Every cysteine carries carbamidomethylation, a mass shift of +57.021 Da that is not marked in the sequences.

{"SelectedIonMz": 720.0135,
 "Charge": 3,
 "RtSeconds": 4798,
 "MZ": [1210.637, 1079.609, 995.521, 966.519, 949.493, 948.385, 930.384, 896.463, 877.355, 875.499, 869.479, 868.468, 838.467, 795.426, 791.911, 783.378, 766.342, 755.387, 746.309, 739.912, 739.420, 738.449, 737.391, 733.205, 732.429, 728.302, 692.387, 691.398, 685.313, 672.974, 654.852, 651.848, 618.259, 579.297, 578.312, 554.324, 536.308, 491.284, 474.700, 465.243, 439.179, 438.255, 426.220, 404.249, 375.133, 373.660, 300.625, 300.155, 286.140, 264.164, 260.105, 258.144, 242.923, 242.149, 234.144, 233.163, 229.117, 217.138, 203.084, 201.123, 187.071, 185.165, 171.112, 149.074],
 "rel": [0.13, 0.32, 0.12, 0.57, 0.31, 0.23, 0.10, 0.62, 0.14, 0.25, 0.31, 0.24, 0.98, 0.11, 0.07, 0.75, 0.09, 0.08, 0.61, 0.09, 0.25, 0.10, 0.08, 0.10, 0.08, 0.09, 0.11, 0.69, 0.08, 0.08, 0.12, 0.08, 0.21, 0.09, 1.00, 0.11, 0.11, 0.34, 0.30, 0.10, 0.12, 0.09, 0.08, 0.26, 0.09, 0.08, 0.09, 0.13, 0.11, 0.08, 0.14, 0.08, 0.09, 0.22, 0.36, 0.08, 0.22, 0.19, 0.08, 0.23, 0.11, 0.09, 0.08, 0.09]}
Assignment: MQDATAQMAMLQFISSGLSK [very high, 99%]
Calculated mass: 2157.0268 Da; Precursor mass error: -3.8 ppm; Backbone bonds with an ion: 14 of 19; Protein match: Aconitate hydratase, mitochondrial (ACO2, Q99798); Protein's organism: Homo sapiens; Neutral mass: 2157.019 Da; Order taken from the database: M1-Q2, A4-A6, G17-L18, S19-K20
Labelled peaks: 171.112 = GL internal | 187.071 = DA internal | 201.123 = IS internal | 203.084 = MA internal | 234.144 = y2 | 242.149 = LQ internal | 258.144 = SGL internal | 260.105 = b2 | 375.133 = b3 | 404.249 = y4 | 491.284 = y5 | 578.312 = y6 | 618.259 = b6 | 691.398 = y7 | 728.302 = b7-H2O | 746.309 = b7 | 838.467 = y8 | 877.355 = b8 | 930.384 = b9-H2O | 948.385 = b9 | 949.493 = y9-NH3 | 966.519 = y9 | 1079.609 = y10 | 1210.637 = y11

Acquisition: Source organism: Homo sapiens. Experimental condition: strain: HCA2-hTert; material: primary fibroblasts; genotype: ATG7 knockout; treatment: heavy SILAC labeling (13C6 Arg, 13C6 Lys); time: 4 days of labeling; medium: SILAC MEM with 15% dialyzed FBS; setting: confluent quiescent culture. Precursors were fragmented using HCD.